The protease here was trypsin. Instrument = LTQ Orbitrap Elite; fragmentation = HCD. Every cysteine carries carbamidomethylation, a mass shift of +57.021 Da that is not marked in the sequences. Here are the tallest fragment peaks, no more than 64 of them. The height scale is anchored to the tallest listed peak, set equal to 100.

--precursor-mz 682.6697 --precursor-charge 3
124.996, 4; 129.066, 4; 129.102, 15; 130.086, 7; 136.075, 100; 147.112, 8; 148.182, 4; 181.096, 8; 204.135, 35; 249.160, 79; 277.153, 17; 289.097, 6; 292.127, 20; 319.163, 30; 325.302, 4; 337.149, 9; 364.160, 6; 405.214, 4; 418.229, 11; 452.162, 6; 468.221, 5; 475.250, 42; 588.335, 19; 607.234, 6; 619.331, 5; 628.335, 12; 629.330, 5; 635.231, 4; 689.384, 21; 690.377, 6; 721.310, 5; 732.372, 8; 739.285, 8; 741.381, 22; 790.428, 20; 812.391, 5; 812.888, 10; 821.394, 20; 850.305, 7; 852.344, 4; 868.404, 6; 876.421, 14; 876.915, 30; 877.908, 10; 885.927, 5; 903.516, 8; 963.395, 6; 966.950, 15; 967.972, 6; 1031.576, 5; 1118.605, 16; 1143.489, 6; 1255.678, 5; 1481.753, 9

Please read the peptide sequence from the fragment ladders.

The precursor sits at m/z 682.6697 with charge 3+, so the neutral mass is 2044.987 Da.

y series, C-terminal residue first, counted from water plus a proton (19.018):
y1 147.112: +128.094 = K
y2 204.135: +57.023 = G
y3 319.163: +115.028 = D
y4 418.229: +99.066 = V
y5 475.250: +57.021 = G
y6 588.335: +113.085 = L/I
y7 689.384: +101.049 = T
y8 790.428: +101.044 = T
y9 903.516: +113.088 = L/I
y10 1031.576: +128.060 = Q
y11 1118.605: +87.029 = S
y12 1255.678: +137.073 = H
Between the last y ion and the whole peptide (MH+): 790.32 = a stretch of undetermined residues

b series, N-terminal end first, starting from the mass of a proton (1.007):
b2 277.153: +276.146 = a gap that may be L/I + Y (this step gives no order)
b3 405.214: +128.061 = Q
b ion 1143.489: +738.275 = a stretch of undetermined residues

Between the cleavages of b 405.214 and y 1255.678, by the precursor mass: 386.11 = a stretch of undetermined residues

Partial sequence: (276.146 Da)Q(386.11 Da)HSQLTTLGVDGK. I and L are not distinguished.

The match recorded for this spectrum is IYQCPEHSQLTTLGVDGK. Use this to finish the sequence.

Gap 276.146 -> IY (276.147)
Gap 386.11 -> C[Carbamidomethyl]PE (386.126)
Total: 2044.989 Da calculated, 2044.987 Da from the precursor.

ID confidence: high, 99%
Assigned peaks:
147.112 y1 +K
204.135 y2 +G
319.163 y3 +D
418.229 y4 +V
475.250 y5 +G
588.335 y6 +L
689.384 y7 +T
790.428 y8 +T
903.516 y9 +L
1031.576 y10 +Q
1118.605 y11 +S
1255.678 y12 +H
628.335 y12^2
1481.753 y14 +PE
741.381 y14^2
821.394 y15^2 +C
966.950 y17^2 +YQ
277.153 b2 +IY
405.214 b3 +Q
1143.489 b9
129.102 y1-H2O
130.086 y1-NH3
619.331 y12-H2O^2
732.372 y14-H2O^2
812.391 y15-H2O^2
812.888 y15-NH3^2
876.421 y16-H2O^2
876.915 y16-NH3^2
249.160 a2
289.097 QC internal
292.127 YQ internal
364.160 PEH internal
452.162 YQC internal
136.075 imm(Y)